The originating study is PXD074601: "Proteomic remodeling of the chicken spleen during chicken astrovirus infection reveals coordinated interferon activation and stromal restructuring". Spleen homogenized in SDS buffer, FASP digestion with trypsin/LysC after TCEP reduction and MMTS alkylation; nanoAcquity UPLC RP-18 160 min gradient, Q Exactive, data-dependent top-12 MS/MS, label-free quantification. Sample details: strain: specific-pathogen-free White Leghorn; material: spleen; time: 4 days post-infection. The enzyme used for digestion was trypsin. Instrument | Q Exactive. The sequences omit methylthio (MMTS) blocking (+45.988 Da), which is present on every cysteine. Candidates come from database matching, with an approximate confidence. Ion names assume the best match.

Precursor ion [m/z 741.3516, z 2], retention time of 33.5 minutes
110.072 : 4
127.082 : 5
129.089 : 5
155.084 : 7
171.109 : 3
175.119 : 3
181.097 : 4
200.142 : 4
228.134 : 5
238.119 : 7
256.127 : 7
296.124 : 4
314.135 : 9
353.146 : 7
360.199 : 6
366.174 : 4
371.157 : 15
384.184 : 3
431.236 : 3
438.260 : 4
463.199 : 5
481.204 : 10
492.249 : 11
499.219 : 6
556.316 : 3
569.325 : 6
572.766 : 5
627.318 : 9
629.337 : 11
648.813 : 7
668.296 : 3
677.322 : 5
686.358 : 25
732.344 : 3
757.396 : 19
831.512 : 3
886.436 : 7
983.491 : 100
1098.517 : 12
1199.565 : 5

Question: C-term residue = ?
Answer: R = arginine.

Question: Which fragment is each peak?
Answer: 175.119 [y1 +R], 360.199 [y4 +GAG], 431.236 [y5 +A], 629.337 [y7 +PT], 686.358 [y8 +G], 757.396 [y9 +A], 886.436 [y10 +E], 983.491 [y11 +P], 492.249 [y11++], 1098.517 [y12 +D], 1199.565 [y13 +T], 648.813 [y14++ +P], 677.322 [y15++ +G], 384.184 [b5], 499.219 [b6 +D], 366.174 [b5-H2O], 481.204 [b6-H2O], 732.344 [precursor-H2O++], 238.119 [GPT-H2O internal], 256.127 [GPT internal], 296.124 [PTD-H2O internal], 314.135 [PTD internal], 371.157 [GPTD internal]

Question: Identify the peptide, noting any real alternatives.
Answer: GAGPTDPEAGPTAGAGR
Estimated confidence: 99%

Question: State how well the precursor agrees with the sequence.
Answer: The expected m/z is 741.3526, making the error -1.3 ppm.

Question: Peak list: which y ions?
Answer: y1, y4, y5, y7, y8, y9, y10, y11, y12, y13, y14 and y15.

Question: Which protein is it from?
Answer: Apoptotic chromatin condensation inducer 1 (ACIN1, A0A8V0XM45), residues 447 to 463.

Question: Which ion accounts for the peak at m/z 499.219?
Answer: The m/z 499.219 peak is b6, meaning the first 6 residues (GAGPTD), charge 1+.